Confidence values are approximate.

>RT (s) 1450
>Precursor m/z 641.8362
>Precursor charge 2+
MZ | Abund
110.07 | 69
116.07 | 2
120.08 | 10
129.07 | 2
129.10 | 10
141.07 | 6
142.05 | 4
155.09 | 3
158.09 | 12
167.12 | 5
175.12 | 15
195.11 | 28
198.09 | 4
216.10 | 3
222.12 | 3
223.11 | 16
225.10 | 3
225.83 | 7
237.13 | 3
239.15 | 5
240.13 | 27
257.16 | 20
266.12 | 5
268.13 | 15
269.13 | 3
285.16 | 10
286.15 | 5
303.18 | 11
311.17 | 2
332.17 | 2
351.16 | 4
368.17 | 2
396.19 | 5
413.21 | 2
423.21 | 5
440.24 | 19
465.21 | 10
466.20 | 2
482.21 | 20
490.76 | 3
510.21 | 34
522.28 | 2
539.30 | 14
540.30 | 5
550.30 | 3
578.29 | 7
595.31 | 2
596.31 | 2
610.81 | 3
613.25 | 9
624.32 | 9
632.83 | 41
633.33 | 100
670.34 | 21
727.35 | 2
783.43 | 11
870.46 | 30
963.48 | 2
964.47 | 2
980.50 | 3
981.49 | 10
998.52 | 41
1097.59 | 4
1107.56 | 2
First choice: (+57.02)-QVQSLMVHQR, 0.60
Observed mass: 1281.658 Da
Peak labels: 110.07 is imm(H); 158.09 is a1; 175.12 is y1; 198.09 is int. QS-H2O; 216.10 is int. QS; 237.13 is int. VH; 257.16 is a2; 266.12 is int. HQ; 268.13 is b2-NH3; 285.16 is b2; 286.15 is y2-NH3; 303.18 is y2; 332.17 is int. SLM; 368.17 is int. MVH; 396.19 is b3-NH3; 413.21 is b3; 423.21 is y3-NH3; 440.24 is y3; 490.76 is b8^2; 522.28 is y4-NH3; 539.30 is y4; 595.31 is b5-H2O; 596.31 is b5-NH3; 632.83 is precursor-H2O^2; 633.33 is precursor-NH3^2; 670.34 is y5; 727.35 is b6-NH3; 783.43 is y6; 870.46 is y7; 963.48 is b8-NH3; 980.50 is b8; 981.49 is y8-NH3; 998.52 is y8; 1097.59 is y9

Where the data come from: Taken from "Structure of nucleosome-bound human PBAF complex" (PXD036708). The sample is from Homo sapiens. The digest was prepared with trypsin. Fragment spectra were generated by HCD and measured on Q Exactive.